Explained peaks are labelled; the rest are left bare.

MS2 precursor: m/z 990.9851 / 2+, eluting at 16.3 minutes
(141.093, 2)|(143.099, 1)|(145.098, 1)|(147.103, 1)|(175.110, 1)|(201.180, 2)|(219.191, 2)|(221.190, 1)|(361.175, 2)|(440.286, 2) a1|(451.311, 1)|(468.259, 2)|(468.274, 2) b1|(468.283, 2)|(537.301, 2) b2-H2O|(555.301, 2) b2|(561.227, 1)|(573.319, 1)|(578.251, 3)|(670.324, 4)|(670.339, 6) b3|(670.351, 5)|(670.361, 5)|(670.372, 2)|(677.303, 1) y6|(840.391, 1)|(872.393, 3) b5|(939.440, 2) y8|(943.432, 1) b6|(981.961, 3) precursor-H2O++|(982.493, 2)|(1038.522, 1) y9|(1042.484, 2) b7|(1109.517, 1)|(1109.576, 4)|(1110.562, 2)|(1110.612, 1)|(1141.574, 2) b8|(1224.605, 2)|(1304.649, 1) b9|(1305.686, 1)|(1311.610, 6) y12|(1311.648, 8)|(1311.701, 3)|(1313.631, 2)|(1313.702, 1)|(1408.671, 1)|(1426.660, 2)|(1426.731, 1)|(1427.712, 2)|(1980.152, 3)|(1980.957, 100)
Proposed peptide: (itraq8)-YSN(deam)SDAVVYVGC(cam)GER
Match probability: 0.99
Other candidates: none found
Modified residues: an iTRAQ 8-plex tag on the N-terminus, deamidation on N3 and carbamidomethylation on C12 | Calculated mass: 1979.9202 Da | Intensity explained: 16% | From protein: V-type proton ATPase catalytic subunit A (Ahy_A04g021649, A0A445DLJ6) | Protein positions: 352-366 | Precursor neutral mass: 1979.956 Da | Order not shown by the fragments: S4-D5, V10-R15

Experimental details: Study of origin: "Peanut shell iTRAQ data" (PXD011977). Sample from Arachis hypogaea. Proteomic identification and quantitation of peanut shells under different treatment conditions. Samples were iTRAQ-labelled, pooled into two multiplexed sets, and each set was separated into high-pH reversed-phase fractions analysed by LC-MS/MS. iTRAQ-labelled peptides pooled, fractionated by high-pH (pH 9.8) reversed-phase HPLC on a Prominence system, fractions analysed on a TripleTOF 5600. Experimental condition: run type: fraction series; material: shell; extract: high-pH reversed-phase peptide fraction; itraq channels: mixed treatment conditions. Proteins were digested with trypsin. Acquisition was done on TripleTOF 5600.